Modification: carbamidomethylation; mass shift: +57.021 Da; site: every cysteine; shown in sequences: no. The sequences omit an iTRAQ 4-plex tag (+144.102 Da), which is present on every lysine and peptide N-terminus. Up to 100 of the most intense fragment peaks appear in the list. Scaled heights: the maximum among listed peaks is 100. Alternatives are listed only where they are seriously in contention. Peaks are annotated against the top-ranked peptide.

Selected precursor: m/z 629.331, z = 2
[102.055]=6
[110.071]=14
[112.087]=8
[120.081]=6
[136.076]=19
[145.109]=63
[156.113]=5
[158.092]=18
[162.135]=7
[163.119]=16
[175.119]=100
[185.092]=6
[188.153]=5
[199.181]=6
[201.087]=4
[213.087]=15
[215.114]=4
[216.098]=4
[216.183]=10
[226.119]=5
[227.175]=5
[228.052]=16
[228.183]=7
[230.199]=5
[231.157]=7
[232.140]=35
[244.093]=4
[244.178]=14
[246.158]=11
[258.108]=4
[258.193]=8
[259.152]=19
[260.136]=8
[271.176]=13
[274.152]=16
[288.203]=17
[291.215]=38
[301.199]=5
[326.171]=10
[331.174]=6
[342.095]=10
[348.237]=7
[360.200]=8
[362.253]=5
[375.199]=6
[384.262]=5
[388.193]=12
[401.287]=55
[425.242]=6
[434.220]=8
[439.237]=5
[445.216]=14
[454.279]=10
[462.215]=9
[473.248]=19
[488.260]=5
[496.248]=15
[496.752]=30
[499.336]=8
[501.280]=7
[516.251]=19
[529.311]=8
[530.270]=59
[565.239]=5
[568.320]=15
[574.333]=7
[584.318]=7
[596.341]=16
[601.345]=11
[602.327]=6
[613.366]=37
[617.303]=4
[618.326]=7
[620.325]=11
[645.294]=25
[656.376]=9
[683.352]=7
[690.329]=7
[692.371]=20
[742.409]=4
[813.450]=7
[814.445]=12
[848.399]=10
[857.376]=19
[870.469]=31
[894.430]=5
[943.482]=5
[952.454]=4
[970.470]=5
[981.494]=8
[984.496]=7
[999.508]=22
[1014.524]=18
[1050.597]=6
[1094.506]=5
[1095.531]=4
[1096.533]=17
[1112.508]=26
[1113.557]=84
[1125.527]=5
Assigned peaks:
  175.119 y(1)
  288.203 y(2)
  401.287 y(3)
  613.366 y(5)
  742.409 y(6)
  813.450 y(7)
  870.469 y(8)
  999.508 y(9)
  259.152 b(1)
  388.193 b(2)
  445.216 b(3)
  516.251 b(4)
  645.294 b(5)
  857.376 b(7)
  158.092 y(1)-17
  271.176 y(2)-17
  384.262 y(3)-17
  596.341 y(5)-17
  981.494 y(9)-18
  952.454 b(8)-18
  231.157 a(1)
  360.200 a(2)
  488.260 a(4)
  617.303 a(5)
  620.325 prec-18(2+)
  258.108 int(EGA)
  326.171 int(PDL)
  102.055 imm(E)
  112.087 imm(R-17)
  145.109 tag ion
First choice: NEGAEPDLIR
Posterior probability: 99%
Molecular formula: C50[13C]3H88N15[15N]O19; Matched intensity: 41%; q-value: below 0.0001; Neutral mass: 1256.647 Da; Order not shown by the fragments: P6-D7

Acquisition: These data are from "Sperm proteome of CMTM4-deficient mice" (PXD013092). Taxonomy: Mus musculus. Experimental condition: material: sperm; itraq mix: Cmtm4 knockout and wild type. Cleaved with trypsin. Data acquired on Q Exactive.